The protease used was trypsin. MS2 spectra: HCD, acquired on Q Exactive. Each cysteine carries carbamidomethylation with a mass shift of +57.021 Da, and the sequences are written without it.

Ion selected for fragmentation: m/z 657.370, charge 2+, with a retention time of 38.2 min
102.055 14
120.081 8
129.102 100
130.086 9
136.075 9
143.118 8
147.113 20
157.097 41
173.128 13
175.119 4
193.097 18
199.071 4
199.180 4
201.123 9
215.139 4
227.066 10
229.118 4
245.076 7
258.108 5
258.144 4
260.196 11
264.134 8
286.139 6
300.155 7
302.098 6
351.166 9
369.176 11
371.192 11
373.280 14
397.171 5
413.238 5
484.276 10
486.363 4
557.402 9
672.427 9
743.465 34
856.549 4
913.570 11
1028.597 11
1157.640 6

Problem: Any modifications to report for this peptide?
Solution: Yes, specifically deamidation on N8.

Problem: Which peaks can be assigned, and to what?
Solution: immonium E (102.055) | a2 (129.102) | y1-NH3 (130.086) | y1 (147.113) | b2 (157.097) | int VE-CO (201.123) | int ED-H2O (227.066) | int VE (229.118) | int ED (245.076) | int AN(+0.98)A (258.108) | a3 (258.144) | y2 (260.196) | b3 (286.139) | int IAN(+0.98) (300.155) | int EDG (302.098) | int IAN(+0.98)A (371.192) | y3 (373.280) | int N(+0.98)AIL (413.238) | y4 (486.363) | y5 (557.402) | y6 (672.427) | y7 (743.465) | y8 (856.549) | y9 (913.570) | y10 (1028.597) | y11 (1157.640)

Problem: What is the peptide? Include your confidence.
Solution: GVEDGIAN(+0.98)AILIK - 99%